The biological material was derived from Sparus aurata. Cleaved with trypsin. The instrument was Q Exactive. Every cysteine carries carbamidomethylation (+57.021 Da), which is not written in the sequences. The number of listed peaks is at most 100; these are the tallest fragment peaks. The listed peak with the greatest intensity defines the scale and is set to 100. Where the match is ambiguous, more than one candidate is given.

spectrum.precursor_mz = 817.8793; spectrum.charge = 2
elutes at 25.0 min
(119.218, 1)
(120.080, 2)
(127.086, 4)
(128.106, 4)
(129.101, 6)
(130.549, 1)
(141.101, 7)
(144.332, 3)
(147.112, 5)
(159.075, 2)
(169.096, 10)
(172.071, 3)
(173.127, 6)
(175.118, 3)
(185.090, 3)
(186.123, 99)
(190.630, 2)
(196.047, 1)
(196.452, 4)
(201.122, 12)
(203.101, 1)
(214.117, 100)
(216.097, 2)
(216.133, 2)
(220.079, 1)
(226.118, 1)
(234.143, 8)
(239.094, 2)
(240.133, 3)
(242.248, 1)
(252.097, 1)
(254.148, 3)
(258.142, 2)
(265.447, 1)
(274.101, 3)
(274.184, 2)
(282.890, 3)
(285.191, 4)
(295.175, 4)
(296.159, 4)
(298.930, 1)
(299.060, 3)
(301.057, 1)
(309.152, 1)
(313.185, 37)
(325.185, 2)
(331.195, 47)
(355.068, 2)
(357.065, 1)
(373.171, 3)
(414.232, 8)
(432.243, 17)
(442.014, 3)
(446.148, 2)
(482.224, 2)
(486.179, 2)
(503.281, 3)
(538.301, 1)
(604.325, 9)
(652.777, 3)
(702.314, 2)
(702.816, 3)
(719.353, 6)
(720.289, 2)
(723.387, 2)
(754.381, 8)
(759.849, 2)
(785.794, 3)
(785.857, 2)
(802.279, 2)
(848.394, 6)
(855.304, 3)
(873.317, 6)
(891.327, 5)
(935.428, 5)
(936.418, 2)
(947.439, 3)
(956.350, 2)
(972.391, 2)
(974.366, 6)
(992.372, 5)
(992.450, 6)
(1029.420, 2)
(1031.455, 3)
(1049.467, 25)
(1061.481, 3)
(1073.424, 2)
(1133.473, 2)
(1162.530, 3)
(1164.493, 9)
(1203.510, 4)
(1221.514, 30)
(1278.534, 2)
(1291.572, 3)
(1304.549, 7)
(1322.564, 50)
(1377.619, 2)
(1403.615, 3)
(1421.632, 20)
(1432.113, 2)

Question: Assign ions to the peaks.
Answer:
147.112  y1 +K
234.143  y2 +S
331.195  y3 +P
432.243  y4 +T
503.281  y5 +A
604.325  y6 +T
719.353  y7 +D
848.394  y8 +E
935.428  y9 +S
992.450  y10 +G
1049.467  y11 +G
1164.493  y12 +D
1221.514  y13 +G
1322.564  y14 +T
1421.632  y15 +V
214.117  b2 +NV
313.185  b3 +V
414.232  b4 +T
1203.510  b13
1304.549  b14 +T
129.101  y1-H2O
216.133  y2-H2O
1031.455  y11-H2O
652.777  y14-H2O 2+
1403.615  y15-H2O
702.314  y15-H2O 2+
295.175  b3-H2O
296.159  b3-NH3
186.123  a2
285.191  a3
159.075  int TG
173.127  int VT-CO
185.090  int PS
201.122  int VT
240.133  int VTG-H2O
258.142  int VTG
274.101  int TGD
373.171  int VTGD
702.816  y15-H2O 2+ isotope

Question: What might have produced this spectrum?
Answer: {"NVVTGDGGSEDTATPSK": "99%"}

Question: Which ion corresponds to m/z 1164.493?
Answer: At m/z 1164.493: y12, corresponding to the last 12 residues (DGGSEDTATPSK), charge 1+.

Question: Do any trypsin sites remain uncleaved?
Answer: Zero missed sites.

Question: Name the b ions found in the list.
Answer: b2, b3, b4, b13 and b14.

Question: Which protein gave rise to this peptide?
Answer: Tetratricopeptide repeat domain 33 (TTC33, A0A671W2B3), residues 247 to 263.